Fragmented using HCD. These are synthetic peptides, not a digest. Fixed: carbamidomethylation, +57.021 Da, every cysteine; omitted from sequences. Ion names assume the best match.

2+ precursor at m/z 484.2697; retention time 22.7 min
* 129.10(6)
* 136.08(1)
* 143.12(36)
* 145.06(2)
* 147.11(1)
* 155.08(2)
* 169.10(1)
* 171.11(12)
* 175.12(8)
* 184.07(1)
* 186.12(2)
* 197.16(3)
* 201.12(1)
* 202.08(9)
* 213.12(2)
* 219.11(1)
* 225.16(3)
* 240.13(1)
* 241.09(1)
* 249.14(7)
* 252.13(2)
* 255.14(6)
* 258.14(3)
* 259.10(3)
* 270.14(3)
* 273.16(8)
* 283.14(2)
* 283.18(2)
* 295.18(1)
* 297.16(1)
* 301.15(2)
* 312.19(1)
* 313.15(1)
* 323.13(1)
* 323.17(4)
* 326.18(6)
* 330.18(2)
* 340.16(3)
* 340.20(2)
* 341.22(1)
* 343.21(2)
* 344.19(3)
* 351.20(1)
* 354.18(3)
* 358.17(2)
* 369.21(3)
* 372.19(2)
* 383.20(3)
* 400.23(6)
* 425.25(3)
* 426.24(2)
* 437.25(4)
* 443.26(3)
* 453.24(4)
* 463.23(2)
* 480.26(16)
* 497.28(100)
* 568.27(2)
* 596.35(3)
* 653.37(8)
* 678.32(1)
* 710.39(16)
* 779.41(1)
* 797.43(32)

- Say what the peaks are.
  y1 at 175.12 | y3 at 343.21 | y4 at 400.23 | y5 at 497.28 | y5^2 at 249.14 | y6 at 596.35 | y7 at 653.37 | y8 at 710.39 | y9 at 797.43 | b2 at 171.11 | b3 at 258.14 | b5 at 372.19 | y3-NH3 at 326.18 | y4-NH3 at 383.20 | y5-NH3 at 480.26 | y9-H2O at 779.41 | b3-H2O at 240.13 | b4-H2O at 297.16 | b5-H2O at 354.18 | b6-H2O at 453.24 | a2 at 143.12 | a5 at 344.19 | SG internal at 145.06 | PG internal at 155.08 | PA internal at 169.10 | SGG-H2O internal at 184.07 | LS internal at 201.12 | SGG internal at 202.08 | PGP internal at 252.13 | SGGV internal at 301.15 | PGPA internal at 323.17 | VPGP internal at 351.20

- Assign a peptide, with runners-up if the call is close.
  GLSGGVPGPAR, 99%

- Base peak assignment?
  Identity of m/z 497.28: y5 - the last 5 residues (PGPAR), charge 1+.